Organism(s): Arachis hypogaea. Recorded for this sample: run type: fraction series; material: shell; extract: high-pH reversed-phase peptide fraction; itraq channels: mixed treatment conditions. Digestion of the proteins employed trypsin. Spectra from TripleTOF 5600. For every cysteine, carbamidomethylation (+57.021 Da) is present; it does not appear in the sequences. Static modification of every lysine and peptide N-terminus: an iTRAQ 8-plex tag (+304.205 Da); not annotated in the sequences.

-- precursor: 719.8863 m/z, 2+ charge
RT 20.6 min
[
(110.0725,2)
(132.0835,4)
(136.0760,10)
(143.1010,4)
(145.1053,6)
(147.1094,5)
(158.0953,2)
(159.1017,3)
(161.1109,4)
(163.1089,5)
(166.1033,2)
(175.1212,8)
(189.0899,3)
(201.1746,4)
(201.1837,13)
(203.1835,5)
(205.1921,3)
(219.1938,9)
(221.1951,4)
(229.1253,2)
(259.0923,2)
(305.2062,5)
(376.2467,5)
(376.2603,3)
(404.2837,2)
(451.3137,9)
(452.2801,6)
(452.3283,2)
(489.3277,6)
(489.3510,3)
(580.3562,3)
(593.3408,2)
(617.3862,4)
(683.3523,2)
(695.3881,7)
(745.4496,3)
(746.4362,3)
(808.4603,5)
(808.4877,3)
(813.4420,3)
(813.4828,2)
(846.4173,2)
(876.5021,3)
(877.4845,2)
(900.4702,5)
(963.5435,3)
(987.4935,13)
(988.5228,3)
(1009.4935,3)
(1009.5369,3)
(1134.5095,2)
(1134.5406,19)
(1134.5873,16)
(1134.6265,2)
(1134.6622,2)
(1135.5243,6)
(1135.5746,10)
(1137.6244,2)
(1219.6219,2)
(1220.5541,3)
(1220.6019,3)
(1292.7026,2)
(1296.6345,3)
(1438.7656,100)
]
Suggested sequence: FSSGYYLAAR (confidence 0.90)
Elemental formula: C60[13C]7H99N16[15N]O18; Calculated mass: 1437.7559 Da; Share of listed intensity explained: 40%; Cleavages seen: 5 of 9; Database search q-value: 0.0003; Measured neutral mass: 1437.758 Da; Residues whose order the peaks leave open: S3-Y5, L7-A9
Peaks accounted for:
[
(110.0725,2) unknown
(132.0835,4) unknown
(136.0760,10) Y immonium
(143.1010,4) unknown
(145.1053,6) unknown
(147.1094,5) unknown
(158.0953,2) y1-NH3
(159.1017,3) unknown
(161.1109,4) unknown
(163.1089,5) unknown
(166.1033,2) unknown
(175.1212,8) y1
(189.0899,3) unknown
(201.1746,4) unknown
(201.1837,13) unknown
(203.1835,5) unknown
(205.1921,3) unknown
(219.1938,9) unknown
(221.1951,4) unknown
(229.1253,2) y2-NH3
(259.0923,2) unknown
(305.2062,5) unknown
(376.2467,5) unknown
(376.2603,3) unknown
(404.2837,2) unknown
(451.3137,9) unknown
(452.2801,6) b1
(452.3283,2) unknown
(489.3277,6) unknown
(489.3510,3) unknown
(580.3562,3) unknown
(593.3408,2) y5
(617.3862,4) unknown
(683.3523,2) unknown
(695.3881,7) unknown
(745.4496,3) unknown
(746.4362,3) unknown
(808.4603,5) unknown
(808.4877,3) unknown
(813.4420,3) unknown
(813.4828,2) unknown
(846.4173,2) b5
(876.5021,3) unknown
(877.4845,2) unknown
(900.4702,5) y8
(963.5435,3) unknown
(987.4935,13) y9
(988.5228,3) unknown
(1009.4935,3) b6
(1009.5369,3) unknown
(1134.5095,2) unknown
(1134.5406,19) unknown
(1134.5873,16) unknown
(1134.6265,2) unknown
(1134.6622,2) unknown
(1135.5243,6) unknown
(1135.5746,10) unknown
(1137.6244,2) unknown
(1219.6219,2) unknown
(1220.5541,3) unknown
(1220.6019,3) unknown
(1292.7026,2) unknown
(1296.6345,3) unknown
(1438.7656,100) parent
]